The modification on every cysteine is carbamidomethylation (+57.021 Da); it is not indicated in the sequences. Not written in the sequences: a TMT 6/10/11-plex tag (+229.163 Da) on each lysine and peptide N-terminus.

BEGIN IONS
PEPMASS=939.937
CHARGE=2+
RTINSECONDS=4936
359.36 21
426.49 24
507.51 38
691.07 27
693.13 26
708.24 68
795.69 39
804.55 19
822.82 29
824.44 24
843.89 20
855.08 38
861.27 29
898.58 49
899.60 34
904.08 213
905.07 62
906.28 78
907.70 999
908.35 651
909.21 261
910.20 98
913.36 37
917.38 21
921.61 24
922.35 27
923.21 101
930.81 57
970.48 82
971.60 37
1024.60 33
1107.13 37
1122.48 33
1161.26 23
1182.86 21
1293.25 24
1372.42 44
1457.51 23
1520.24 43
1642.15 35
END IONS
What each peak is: 970.48 -> b5 | 708.24 -> b3 | 930.81 -> precursor-18^2+ | 1372.42 -> b9 | 971.60 -> b5 isotope | 693.13 -> y4 | 804.55 -> y5-18
Peptide candidates:
1. EYWM(+15.99)DSEGEMK, 0.99
PTMs: oxidation on M4
Elemental formula: C76[13C]8H125N15[15N]2O27S2
Calculated monoisotopic mass: 1877.8581 Da
Share of listed intensity explained: 9%
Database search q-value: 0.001
Neutral mass: 1877.859 Da

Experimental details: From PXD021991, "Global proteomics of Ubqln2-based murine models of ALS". Species in the dataset: Homo sapiens and Mus musculus. Sample details: material: hippocampus; tmt channels: Ubqln2 knockout and wild type littermates mixed; method: TMT10-plex SPS-MS3, Orbitrap Fusion; fraction: 8. Protease for the digest: trypsin. Fragment ions were generated by CID. Fragments were measured at unit resolution, so match them within 0.5 m/z.